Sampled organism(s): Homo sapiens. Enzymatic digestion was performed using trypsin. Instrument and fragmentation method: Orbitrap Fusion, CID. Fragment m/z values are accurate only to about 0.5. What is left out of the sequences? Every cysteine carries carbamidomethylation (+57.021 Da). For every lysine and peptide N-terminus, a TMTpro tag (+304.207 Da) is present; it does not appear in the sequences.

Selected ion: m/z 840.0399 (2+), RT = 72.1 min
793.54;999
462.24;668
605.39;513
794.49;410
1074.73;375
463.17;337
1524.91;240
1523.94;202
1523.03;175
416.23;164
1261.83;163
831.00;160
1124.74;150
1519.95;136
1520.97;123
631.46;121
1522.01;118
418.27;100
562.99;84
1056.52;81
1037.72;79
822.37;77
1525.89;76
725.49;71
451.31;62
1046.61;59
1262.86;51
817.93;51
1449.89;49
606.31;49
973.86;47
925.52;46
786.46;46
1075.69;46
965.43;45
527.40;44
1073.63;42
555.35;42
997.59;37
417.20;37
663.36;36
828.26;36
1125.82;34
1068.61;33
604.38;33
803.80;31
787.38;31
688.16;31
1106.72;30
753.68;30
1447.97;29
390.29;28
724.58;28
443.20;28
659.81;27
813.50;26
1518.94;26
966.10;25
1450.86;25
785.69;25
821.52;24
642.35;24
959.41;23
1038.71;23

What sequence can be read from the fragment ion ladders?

The precursor appears at m/z 840.0399 with charge 2+; its neutral mass is 1678.065 Da.

Series: y; read from: C-terminus; start: water plus a proton (19.018):
y1 451.31: +432.29 = K(+304.21)
y3 605.39: +154.08 = perhaps G + P (order unknown)
y4 1037.72: +432.33 = K(+304.21)
y5 1124.74: +87.02 = S
y6 1261.83: +137.09 = H
Delta mass, final y ion to intact peptide (MH+): 417.24 = L/I with the terminal +304.21

The b series is read from the N-terminus and starts from a proton (1.007):
b1 418.27: +417.26 = L/I with the terminal +304.21
b2 555.35: +137.08 = H
b3 642.35: +87.00 = S
b4 1074.73: +432.38 = K(+304.21)
Subtracting water and the last b ion from MH+: 586.33 = an unresolved gap

That gives LHSK<154.08>K; these steps do not settle the rest. L = Leu or Ile.

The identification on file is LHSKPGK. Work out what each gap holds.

Gap 154.08 -> PG (154.074)
Total: 1678.071 Da calculated, 1678.065 Da from the precursor.

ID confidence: very strong
Peak annotations: 390.29: a1, 418.27: b1, 451.31: y1, 527.40: a2, 555.35: b2, 562.99: y5^2+, 605.39: y3, 606.31: y3 iso1, 631.46: y6^2+, 642.35: b3, 831.00: p-H2O^2+, 1037.72: y4, 1038.71: y4 iso1, 1074.73: b4, 1075.69: b4 iso1, 1106.72: y5-H2O, 1124.74: y5, 1125.82: y5 iso1, 1261.83: y6, 1262.86: y6 iso1